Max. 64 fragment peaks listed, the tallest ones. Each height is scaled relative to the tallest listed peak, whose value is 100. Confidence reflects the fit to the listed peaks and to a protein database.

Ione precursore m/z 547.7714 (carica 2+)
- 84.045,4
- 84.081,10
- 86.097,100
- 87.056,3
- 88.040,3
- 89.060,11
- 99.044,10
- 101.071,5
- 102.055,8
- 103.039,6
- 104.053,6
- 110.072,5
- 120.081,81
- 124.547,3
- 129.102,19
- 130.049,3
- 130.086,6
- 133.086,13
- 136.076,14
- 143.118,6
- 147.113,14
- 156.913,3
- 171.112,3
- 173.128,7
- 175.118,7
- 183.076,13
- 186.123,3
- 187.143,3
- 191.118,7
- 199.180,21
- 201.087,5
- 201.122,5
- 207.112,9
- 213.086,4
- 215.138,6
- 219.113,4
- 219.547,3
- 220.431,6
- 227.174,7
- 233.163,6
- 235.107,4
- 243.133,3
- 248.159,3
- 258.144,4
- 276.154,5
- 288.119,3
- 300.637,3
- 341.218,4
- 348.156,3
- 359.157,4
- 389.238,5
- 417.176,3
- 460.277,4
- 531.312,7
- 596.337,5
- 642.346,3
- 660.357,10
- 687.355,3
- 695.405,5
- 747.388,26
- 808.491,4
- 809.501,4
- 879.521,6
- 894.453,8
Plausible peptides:
* [+42.0106]-SAFSEAALEK (0.99)
Modifications: acetylation on the N-terminus | Formula: C48H75N11O18 | Mass error: -0.8 ppm | Matched intensity: 65% | Cleavages seen: 9 of 9 | Source protein: Regulation of nuclear pre-mRNA domain-containing protein 1A (RPRD1A, Q96P16) | Protein positions: 2-11 | Neutral mass: 1093.528 Da | Stretches of unproven order: none
Fragment matches: {"147.113": "y1", "276.154": "y2", "389.238": "y3", "460.277": "y4", "531.312": "y5", "660.357": "y6", "747.388": "y7", "894.453": "y8", "130.049": "b1", "201.087": "b2", "348.156": "b3", "129.102": "y1-H2O", "130.086": "y1-NH3", "258.144": "y2-H2O", "642.346": "y6-H2O", "183.076": "b2-H2O", "417.176": "b4-H2O", "102.055": "a1", "191.118": "internal-AF-CO", "207.112": "internal-FS-CO", "215.138": "internal-LE-CO", "219.113": "internal-AF", "235.107": "internal-FS", "243.133": "internal-LE", "288.119": "internal-SEA", "359.157": "internal-SEAA", "84.045": "Imm-E-H2O", "84.081": "Imm-K-NH3", "86.097": "Imm-L/I", "120.081": "Imm-F"}

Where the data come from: Organism(s): Homo sapiens. Sample conditions: strain: HEK293; material: cell lysate; extract: GFP-Trap affinity pull-down. Digestion: trypsin. Mass spectrometer Q Exactive HF-X, fragmentation HCD.